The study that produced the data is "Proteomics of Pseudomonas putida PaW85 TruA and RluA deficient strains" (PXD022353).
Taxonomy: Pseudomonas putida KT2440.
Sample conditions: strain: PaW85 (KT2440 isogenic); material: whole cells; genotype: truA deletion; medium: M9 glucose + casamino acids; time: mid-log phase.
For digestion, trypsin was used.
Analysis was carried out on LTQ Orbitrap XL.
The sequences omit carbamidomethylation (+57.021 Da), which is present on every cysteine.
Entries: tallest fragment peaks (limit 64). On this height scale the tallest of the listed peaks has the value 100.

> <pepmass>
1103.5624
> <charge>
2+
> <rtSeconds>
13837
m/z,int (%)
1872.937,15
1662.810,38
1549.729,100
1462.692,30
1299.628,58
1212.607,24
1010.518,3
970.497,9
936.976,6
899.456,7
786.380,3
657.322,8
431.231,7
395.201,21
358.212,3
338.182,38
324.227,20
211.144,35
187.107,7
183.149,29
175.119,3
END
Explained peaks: 175.119: y1+ +R | 338.182: y2+ +Y | 395.201: y3+ +G | 786.380: y6+ +EYV | 899.456: y7+ +L | 970.497: y8+ +A | 1212.607: y11+ +GNA | 1299.628: y12+ +S | 1462.692: y13+ +Y | 1549.729: y14+ +S | 1662.810: y15+ +I | 1872.937: y17+ +PI | 936.976: y17++ | 1010.518: y18++ +F | 187.107: b2+ +SV | 431.231: b4+ +FP | 183.149: internal-PI-CO | 211.144: internal-PI | 324.227: internal-PII | 358.212: internal-FPI
Candidates:
#1 SVFPIISYSGNAALEYVGYR	0.99
PTMs: none
Elemental formula: C103H152N24O30
Calculated monoisotopic mass: 2205.1106 Da
Share of listed intensity explained: 98%
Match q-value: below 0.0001
Source protein: DNA-directed RNA polymerase subunit beta (rpoB, Q88QP2)
Stretches of unproven order: S1-V2, G10-A12, E15-V17